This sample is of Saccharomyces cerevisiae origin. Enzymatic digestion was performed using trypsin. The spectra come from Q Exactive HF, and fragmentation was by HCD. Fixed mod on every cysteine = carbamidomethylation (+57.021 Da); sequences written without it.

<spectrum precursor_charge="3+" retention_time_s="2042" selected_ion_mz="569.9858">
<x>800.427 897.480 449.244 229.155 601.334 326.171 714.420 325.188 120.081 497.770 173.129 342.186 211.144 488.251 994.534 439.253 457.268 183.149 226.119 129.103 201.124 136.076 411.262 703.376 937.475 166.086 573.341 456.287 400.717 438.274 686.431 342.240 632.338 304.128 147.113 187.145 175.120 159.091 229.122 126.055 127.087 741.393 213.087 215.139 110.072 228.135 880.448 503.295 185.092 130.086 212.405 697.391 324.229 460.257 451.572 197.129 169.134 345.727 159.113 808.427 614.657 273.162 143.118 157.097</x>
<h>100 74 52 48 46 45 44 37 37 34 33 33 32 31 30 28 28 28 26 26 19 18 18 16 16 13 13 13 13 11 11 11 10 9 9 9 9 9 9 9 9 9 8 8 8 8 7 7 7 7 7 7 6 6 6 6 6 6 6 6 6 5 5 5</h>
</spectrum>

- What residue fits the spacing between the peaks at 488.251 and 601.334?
  A gap of 113.083 fits leucine or isoleucine (L/I), residue mass 113.084.

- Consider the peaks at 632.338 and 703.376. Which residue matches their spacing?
  The residue matching the gap of 71.038 is alanine (A), residue mass 71.037.

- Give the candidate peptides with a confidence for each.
  1) PQVYILPPPAEQLSR | 0.99

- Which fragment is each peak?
  136.08 Imm-Y
173.13 internal LS-CO
175.12 y1
183.15 internal LP-CO
201.12 internal LS
211.14 internal LP
226.12 b2
228.14 internal QV
324.23 internal ILP
325.19 b3
400.72 y7++
449.24 y8++
460.26 a4
488.25 b4
497.77 y9++
503.30 y4
573.34 a5
601.33 b5
632.34 y5
697.39 b6-NH3
703.38 y6
714.42 b6
800.43 y7
880.45 y8-NH3
897.48 y8
994.53 y9

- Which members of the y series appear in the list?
  y1, y4, y5, y6, y7, y8 and y9.

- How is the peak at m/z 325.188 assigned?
  Ion b3 is the peak at m/z 325.188: the first 3 residues (PQV), charge 1+.

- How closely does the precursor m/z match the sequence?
  Error 0.0 ppm vs. calculated m/z 569.9858.